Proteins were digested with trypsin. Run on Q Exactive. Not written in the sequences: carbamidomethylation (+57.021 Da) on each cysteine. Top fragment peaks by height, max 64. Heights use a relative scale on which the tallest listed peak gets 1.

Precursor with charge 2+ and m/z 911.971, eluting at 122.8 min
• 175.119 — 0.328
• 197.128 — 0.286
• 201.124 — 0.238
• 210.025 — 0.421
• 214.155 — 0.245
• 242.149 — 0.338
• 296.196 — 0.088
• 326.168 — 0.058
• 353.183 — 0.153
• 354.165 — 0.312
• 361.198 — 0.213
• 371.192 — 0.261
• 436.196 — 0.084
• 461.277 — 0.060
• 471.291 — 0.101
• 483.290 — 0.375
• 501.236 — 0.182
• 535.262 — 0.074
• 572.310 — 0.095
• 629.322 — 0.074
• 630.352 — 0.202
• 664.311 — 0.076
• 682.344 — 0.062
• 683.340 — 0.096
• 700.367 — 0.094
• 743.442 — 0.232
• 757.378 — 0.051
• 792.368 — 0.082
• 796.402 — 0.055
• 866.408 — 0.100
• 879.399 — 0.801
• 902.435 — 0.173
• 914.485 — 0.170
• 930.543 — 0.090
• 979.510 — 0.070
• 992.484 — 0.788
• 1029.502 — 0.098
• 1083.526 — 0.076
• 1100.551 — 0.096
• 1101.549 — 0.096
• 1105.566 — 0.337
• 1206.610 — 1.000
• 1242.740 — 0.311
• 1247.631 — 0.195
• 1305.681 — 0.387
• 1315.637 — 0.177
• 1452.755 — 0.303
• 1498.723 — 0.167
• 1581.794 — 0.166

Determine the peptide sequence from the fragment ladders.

The precursor ion (m/z 911.971, charge 2+) has a neutral mass of 1821.927 Da.

y ions, from the C-terminus, starting at water plus a proton (19.018):
y1 175.119: +156.101 = R
y3 436.196: +261.077 = a gap that could be C(+57.02) + T, or M(+15.99) + N
y4 535.262: +99.066 = V
y5 664.311: +129.049 = E
y6 792.368: +128.057 = Q
y7 879.399: +87.031 = S
y8 992.484: +113.085 = L/I
y9 1105.566: +113.082 = L/I
y10 1206.610: +101.044 = T
y11 1305.681: +99.071 = V
y12 1452.755: +147.074 = F
y13 1581.794: +129.039 = E
Beyond the last y ion, up to the whole peptide (MH+): 241.14 = a gap that could be L/I + Q

In the b series, reading runs from the N-terminus and begins at a proton (1.007):
b2 242.149: +241.142 = a gap that could be L/I + Q
b3 371.192: +129.043 = E

Partial sequence: [241.142 Da]EFVTLLSQEV[261.077 Da]R. Each L may be isoleucine.

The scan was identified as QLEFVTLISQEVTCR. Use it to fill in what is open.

QL accounts for the 241.142 gap (calc. 241.143).
TC(cam) accounts for the 261.077 gap (calc. 261.078).
The whole peptide comes to 1821.929 Da, against 1821.927 measured.

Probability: 0.99
Assignments: y(1)+ 175.119, y(3)+ 436.196, y(4)+ 535.262, y(5)+ 664.311, y(6)+ 792.368, y(7)+ 879.399, y(8)+ 992.484, y(9)+ 1105.566, y(10)+ 1206.610, y(11)+ 1305.681, y(12)+ 1452.755, y(13)+ 1581.794, b(2)+ 242.149, b(3)+ 371.192, b(3)-H2O+ 353.183, b(3)-NH3+ 354.165, b(4)-NH3+ 501.236, b(6)-H2O+ 700.367, a(2)+ 214.155, int(VT) 201.124, int(FVTL) 461.277